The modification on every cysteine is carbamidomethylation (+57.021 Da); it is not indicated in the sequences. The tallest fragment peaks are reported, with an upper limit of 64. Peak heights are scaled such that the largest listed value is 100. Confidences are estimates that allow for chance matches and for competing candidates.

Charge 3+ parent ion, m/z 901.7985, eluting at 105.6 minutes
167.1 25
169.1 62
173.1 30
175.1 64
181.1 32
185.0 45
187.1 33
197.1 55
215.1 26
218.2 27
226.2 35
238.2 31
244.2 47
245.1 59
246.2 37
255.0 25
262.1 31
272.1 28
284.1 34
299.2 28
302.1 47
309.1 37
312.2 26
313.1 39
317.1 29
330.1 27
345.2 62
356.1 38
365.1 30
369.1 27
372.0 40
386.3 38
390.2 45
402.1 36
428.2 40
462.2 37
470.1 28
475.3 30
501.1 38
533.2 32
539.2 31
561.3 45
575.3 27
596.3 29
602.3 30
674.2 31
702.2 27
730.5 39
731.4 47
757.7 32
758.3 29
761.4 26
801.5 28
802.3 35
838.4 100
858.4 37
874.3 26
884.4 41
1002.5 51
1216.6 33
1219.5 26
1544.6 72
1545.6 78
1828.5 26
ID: SAIPM(+15.99)GCVLTLPATGSESNAGAVISRK
Assignment confidence: 0.90
Elemental formula: C113H195N33O39S2; Error: +0.2 ppm; Backbone bonds with an ion: 8 of 26; Measured neutral mass: 2702.374 Da
Fragment matches: a3 244.2, b3 272.1, b4 369.1, y3 390.2, y5 602.3, y7 730.5, y8 801.5, y10 1002.5, y24++ 1216.6, y16 1544.6, y16 isotope 1545.6

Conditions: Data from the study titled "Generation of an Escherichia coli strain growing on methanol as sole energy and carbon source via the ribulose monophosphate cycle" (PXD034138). This sample is of Escherichia coli origin. Conditions of this sample: material: cells. The digestion used trypsin. The mass spectrometer was Orbitrap Fusion Lumos. Fragment m/z values are accurate only to about 0.5.